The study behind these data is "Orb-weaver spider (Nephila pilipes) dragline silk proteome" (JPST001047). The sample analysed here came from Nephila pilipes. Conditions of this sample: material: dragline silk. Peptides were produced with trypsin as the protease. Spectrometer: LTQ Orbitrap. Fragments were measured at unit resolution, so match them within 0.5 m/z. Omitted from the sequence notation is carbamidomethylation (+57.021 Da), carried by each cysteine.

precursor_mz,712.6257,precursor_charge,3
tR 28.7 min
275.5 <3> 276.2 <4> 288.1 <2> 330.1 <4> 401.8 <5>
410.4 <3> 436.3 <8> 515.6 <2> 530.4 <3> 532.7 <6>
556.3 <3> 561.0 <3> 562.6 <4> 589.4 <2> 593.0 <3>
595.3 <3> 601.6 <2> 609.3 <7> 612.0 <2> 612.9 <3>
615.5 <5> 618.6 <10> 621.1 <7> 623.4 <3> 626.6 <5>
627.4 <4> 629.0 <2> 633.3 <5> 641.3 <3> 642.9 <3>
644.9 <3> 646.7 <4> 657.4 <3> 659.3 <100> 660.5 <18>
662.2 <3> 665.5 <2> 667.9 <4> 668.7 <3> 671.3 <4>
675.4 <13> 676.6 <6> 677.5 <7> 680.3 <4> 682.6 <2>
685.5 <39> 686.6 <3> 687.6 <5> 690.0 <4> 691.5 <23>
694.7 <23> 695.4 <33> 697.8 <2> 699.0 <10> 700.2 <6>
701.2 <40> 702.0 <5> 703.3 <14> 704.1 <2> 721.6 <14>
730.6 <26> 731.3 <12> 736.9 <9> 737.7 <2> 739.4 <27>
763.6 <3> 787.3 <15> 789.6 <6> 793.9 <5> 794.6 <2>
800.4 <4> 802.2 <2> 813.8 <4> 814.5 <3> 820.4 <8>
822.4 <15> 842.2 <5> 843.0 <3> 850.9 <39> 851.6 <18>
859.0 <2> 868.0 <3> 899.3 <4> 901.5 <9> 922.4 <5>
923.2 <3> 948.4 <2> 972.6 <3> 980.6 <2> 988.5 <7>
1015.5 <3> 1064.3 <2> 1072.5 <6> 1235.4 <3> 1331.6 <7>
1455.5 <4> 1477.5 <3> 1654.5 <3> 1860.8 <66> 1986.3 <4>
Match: CDCGGNRPM(ox)GNNGAPCNIR, probability 0.98
Precursor mass error: +1.8 ppm
Matched intensity: 47%
Backbone bonds with an ion: 14 of 18
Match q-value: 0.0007
Source protein: Spider venom protein (NPIL_327901, A0A8X6UKS0)
Organism: Nephila pilipes
Order not shown by the fragments: P8-M9, G13-A14, P15-C16, I18-R19
Fragment matches:
b2	276.2
y2	288.1
b3	436.3
b11++	618.6
y5	659.3
b12++	675.4
b13-H2O++	694.7
y6 or b14-H2O++	730.6
y13++	736.9
b14++	739.4
y7	787.3
y14++	793.9
b7	820.4
y15++	822.4
y16++	850.9
b16++	868.0
y8	901.5
y18++	988.5
y9	1015.5
b9	1064.3
y10	1072.5
b11	1235.4
b14	1477.5
y17	1860.8